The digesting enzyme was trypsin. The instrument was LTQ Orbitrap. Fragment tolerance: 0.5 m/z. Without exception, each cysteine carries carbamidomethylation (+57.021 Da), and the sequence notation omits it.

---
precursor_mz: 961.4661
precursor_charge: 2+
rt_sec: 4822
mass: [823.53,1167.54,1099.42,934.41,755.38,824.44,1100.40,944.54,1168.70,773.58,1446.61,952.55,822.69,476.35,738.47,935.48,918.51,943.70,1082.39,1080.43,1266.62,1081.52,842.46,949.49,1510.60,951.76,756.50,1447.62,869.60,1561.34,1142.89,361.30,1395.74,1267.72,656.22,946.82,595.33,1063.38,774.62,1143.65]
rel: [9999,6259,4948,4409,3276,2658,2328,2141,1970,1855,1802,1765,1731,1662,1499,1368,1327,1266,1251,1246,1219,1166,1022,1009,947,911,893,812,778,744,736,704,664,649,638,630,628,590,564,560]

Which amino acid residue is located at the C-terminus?
Arginine, written R.

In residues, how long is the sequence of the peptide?
17 residues in total.

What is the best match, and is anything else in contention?
AINIDEVSQEPMLDADR(+6.02), very strong

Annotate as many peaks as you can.
y5 = 595.33, y7 = 823.53, y9 = 1080.43, y10 = 1167.54, y11 = 1266.62, y12 = 1395.74, y13 = 1510.60, y15^2 = 869.60, b6 = 656.22, b7 = 755.38, b8 = 842.46, b10 = 1099.42, y9-NH3 = 1063.38, b7-NH3 = 738.47, b10-NH3 = 1082.39, b7 13C = 756.50, b10 13C = 1100.40, y10 13C = 1168.70, y11 13C = 1267.72

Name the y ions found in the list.
y5, y7, y9, y10, y11, y12, y13 and y15.